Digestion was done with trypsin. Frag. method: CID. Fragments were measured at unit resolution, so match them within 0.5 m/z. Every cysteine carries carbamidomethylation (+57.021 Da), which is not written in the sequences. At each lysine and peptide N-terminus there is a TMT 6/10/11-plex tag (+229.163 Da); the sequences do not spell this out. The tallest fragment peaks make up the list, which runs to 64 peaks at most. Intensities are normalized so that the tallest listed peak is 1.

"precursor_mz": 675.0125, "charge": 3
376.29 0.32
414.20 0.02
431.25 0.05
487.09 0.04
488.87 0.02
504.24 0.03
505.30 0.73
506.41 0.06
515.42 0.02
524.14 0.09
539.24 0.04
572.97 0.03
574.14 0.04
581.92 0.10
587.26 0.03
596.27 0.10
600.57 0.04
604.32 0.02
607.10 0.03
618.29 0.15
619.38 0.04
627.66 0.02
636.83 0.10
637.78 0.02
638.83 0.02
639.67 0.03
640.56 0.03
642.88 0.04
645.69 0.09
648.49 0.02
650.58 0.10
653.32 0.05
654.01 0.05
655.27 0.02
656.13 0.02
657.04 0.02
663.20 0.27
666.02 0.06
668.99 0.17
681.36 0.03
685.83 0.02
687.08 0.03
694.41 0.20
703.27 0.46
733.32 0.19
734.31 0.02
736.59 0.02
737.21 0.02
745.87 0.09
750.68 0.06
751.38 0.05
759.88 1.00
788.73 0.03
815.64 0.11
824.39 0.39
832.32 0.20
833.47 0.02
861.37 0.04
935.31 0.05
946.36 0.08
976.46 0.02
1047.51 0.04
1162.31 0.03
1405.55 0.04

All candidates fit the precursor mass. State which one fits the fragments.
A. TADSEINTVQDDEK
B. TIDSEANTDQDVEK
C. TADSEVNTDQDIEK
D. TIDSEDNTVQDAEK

The answer is C, TADSEVNTDQDIEK. Ion types: b and y; matched: 5 for A, 4 for B, 17 for C and 3 for D.

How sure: secure, 99%
Assignments: 376.29 = y1, 431.25 = y5²⁺, 488.87 = y6²⁺, 505.30 = y2, 506.41 = y2+i, 524.14 = b8²⁺, 539.24 = y7²⁺, 581.92 = b9²⁺, 596.27 = y8²⁺, 604.32 = b4, 618.29 = y3, 619.38 = y3+i, 636.83 = b10-H2O²⁺ or y9-H2O²⁺, 645.69 = b10²⁺ or y9²⁺, 668.99 = precursor-H2O³⁺, 694.41 = b11-H2O²⁺, 703.27 = b11²⁺, 733.32 = y4, 734.31 = y4+i, 759.88 = b12²⁺, 824.39 = b13²⁺, 832.32 = b6, 833.47 = b6+i, 861.37 = y5, 946.36 = b7, 976.46 = y6, 1047.51 = b8, 1162.31 = b9, 1405.55 = b11